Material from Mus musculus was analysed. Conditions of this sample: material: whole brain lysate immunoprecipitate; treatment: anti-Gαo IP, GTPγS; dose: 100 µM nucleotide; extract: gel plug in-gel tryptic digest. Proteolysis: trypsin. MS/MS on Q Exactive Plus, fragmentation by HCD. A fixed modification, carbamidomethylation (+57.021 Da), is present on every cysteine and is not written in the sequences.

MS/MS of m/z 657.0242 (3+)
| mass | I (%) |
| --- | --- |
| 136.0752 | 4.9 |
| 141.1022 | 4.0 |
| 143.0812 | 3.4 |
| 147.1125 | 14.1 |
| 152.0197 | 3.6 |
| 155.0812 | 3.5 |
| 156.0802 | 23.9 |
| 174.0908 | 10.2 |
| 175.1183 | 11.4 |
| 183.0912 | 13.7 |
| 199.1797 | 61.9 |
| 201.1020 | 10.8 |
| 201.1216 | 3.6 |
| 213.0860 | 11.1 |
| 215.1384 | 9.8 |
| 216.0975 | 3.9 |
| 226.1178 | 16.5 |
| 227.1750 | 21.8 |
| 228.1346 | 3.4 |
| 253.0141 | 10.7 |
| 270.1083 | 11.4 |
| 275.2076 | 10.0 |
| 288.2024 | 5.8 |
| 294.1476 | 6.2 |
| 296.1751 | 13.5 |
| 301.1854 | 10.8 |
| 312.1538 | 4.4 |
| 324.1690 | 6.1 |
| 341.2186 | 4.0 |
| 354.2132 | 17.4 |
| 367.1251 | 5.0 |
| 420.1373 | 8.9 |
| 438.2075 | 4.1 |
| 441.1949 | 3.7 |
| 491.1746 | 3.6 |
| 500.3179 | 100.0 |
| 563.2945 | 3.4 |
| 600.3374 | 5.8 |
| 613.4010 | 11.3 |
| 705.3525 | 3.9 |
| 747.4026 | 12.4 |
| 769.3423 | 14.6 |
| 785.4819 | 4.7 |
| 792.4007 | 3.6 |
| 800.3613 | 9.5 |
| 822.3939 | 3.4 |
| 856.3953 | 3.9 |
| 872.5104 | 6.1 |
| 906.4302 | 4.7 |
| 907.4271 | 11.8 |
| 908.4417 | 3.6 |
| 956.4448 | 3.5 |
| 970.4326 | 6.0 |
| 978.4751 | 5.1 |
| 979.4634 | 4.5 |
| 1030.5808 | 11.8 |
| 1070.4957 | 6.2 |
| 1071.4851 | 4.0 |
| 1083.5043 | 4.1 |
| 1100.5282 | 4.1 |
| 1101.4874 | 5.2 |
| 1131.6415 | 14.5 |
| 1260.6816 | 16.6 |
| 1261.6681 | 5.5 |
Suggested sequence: LLNGPDVETGTSTAIPQKK
Est. probability: 99%
Modifications: none
Formula: C85H145N23O30
Theoretical neutral mass: 1968.0528 Da
Error: -1.0 ppm
Species: Mus musculus
Peaks accounted for: 147.11 y1, 275.21 y2, 500.32 y4, 613.40 y5, 785.48 y7, 872.51 y8, 1030.58 y10, 1131.64 y11, 1260.68 y12, 227.18 b2, 341.22 b3, 978.48 b10-H2O, 979.46 b10-NH3, 199.18 a2, 155.08 GP internal, 213.09 PD internal, 226.12 PQ internal, 228.13 LN internal, 270.11 GPD internal, 312.15 PDV internal, 354.21 PQK internal, 441.19 PDVE internal